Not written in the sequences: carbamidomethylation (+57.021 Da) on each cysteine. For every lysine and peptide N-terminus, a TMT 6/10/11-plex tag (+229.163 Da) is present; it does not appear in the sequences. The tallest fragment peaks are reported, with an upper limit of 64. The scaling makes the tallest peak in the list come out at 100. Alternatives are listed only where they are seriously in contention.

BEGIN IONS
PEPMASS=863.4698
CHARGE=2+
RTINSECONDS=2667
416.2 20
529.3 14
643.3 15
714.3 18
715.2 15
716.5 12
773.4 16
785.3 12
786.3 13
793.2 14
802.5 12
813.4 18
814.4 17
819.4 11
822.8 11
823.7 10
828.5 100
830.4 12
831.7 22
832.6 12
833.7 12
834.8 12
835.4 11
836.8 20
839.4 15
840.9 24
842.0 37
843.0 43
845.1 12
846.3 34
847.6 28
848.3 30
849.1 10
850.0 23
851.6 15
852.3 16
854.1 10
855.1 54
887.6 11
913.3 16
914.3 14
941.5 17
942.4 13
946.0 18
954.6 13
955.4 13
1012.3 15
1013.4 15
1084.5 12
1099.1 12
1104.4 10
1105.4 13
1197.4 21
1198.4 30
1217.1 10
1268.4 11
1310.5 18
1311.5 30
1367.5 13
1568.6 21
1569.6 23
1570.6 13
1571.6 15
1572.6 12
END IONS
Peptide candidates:
1) WLNAVQYYVQGR: 99%
Chemical formula: C78[13C]4H121N20[15N]O20; Mass error: +2.8 ppm; Share of listed intensity explained: 17%; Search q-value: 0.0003; Protein match: WD repeat-containing protein 35 (WDR35, Q9P2L0); Residues: 816-827; Organism: Homo sapiens
Fragment assignments:
ion	m/z
y10	1197.4
b1	416.2
b5	813.4
b4	714.3
y11	1310.5
b6	941.5
y7	913.3
b3	643.3
y8	1012.3
b2	529.3
b6 iso1	942.4
y6	785.3
b7	1104.4

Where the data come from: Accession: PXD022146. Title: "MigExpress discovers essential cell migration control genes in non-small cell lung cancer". Species of origin: Homo sapiens. Digestion protease: trypsin. Instrument and fragmentation method: Orbitrap Fusion Lumos, CID. MS2 resolution: low (0.5 m/z tolerance).